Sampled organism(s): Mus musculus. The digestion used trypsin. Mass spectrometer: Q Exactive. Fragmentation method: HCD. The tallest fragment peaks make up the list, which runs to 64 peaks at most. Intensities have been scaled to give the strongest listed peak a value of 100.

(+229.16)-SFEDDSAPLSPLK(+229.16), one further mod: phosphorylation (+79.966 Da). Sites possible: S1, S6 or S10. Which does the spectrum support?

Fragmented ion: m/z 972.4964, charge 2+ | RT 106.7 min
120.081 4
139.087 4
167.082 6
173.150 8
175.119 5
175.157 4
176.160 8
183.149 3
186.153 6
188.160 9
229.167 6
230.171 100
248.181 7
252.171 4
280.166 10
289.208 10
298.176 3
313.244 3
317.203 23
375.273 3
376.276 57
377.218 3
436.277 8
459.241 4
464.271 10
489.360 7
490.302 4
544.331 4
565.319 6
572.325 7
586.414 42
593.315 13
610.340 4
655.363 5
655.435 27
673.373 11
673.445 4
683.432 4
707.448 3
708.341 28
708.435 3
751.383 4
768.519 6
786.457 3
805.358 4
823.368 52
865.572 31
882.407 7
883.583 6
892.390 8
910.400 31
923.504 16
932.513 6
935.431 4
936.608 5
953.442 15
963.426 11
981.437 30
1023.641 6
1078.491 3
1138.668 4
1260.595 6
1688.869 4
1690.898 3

So it is S10: (+229.16)-SFEDDSAPLS(+79.97)PLK(+229.16). The modification must be on S10, not on S6, to fit b(6) at 910.400, b(7) at 981.437 and b(8) at 1078.491. b(5) at 823.368, b(6) at 910.400 and b(7) at 981.437: consistent with S10, not with S1.

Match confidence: very high, 99%
Ions assigned: {"376.276": "y(1)", "489.360": "y(2)", "586.414": "y(3)", "317.203": "b(1)", "464.271": "b(2)", "593.315": "b(3)", "708.341": "b(4)", "823.368": "b(5)", "910.400": "b(6)", "981.437": "b(7)", "1078.491": "b(8)", "655.435": "y(4)-H3PO4", "768.519": "y(5)-H3PO4", "865.572": "y(6)-H3PO4", "936.608": "y(7)-H3PO4", "1023.641": "y(8)-H3PO4", "1138.668": "y(9)-H3PO4", "805.358": "b(5)-H2O", "892.390": "b(6)-H2O", "963.426": "b(7)-H2O", "1260.595": "b(10)-H3PO4", "289.208": "a(1)", "436.277": "a(2)", "565.319": "a(3)", "882.407": "a(6)", "953.442": "a(7)", "923.504": "parent-H3PO4(2+)", "120.081": "Imm-F", "230.171": "cleaved tag"}